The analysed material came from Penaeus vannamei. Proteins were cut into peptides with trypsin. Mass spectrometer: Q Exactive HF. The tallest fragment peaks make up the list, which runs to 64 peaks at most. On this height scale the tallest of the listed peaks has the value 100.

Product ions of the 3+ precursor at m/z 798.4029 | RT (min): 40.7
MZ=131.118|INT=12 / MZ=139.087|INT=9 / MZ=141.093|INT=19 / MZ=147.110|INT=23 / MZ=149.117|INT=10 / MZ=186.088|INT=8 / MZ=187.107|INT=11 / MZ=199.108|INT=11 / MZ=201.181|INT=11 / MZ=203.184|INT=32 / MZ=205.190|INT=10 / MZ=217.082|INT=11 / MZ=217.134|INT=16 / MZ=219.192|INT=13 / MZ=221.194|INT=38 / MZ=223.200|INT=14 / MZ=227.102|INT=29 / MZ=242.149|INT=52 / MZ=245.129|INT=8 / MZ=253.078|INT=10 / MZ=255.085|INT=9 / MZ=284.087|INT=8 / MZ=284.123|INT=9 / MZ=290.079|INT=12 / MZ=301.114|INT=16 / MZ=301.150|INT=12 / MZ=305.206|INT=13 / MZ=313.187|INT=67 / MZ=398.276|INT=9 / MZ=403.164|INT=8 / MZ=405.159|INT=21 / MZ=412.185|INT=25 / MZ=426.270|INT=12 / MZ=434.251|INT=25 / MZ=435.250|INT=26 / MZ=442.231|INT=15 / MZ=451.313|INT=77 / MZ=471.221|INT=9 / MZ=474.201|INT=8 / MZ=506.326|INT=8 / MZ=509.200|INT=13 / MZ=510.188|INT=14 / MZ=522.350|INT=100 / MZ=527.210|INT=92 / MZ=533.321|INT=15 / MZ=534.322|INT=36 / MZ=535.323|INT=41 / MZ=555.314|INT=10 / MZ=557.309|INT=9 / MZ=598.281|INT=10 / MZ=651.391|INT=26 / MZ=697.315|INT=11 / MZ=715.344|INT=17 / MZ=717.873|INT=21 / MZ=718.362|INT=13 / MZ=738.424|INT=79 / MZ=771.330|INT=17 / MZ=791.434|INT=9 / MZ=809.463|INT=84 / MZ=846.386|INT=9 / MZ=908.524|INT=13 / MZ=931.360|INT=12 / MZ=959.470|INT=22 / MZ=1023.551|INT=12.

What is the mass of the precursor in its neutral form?
The neutral mass is 2392.187 Da, from (m/z − 1.00728) × 3.

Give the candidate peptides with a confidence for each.
1. LQAIEC(+57.02)PFPEGQDVASEAK(+304.21) (confidence 99%)

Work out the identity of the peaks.
451.313 y1 | 522.350 y2 | 651.391 y3 | 738.424 y4 | 809.463 y5 | 908.524 y6 | 1023.551 y7 | 717.873 y11^2 | 242.149 b2 | 313.187 b3 | 426.270 b4 | 555.314 b5 | 715.344 b6 | 959.470 b8 | 398.276 a4 | 186.088 int. GQ | 199.108 int. PE-CO | 217.082 int. SE | 217.134 int. PF-CO | 227.102 int. PE | 245.129 int. PF | 284.123 int. PEG | 290.079 int. EC(+57.02) | 301.114 int. GQD | 403.164 int. IEC(+57.02) | 405.159 int. C(+57.02)PF | 442.231 int. QAIE | 471.221 int. PFPE | 474.201 int. AIEC(+57.02) | 527.210 int. PEGQD

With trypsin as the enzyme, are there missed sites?
No, none.

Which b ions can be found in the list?
b2, b3, b4, b5, b6 and b8.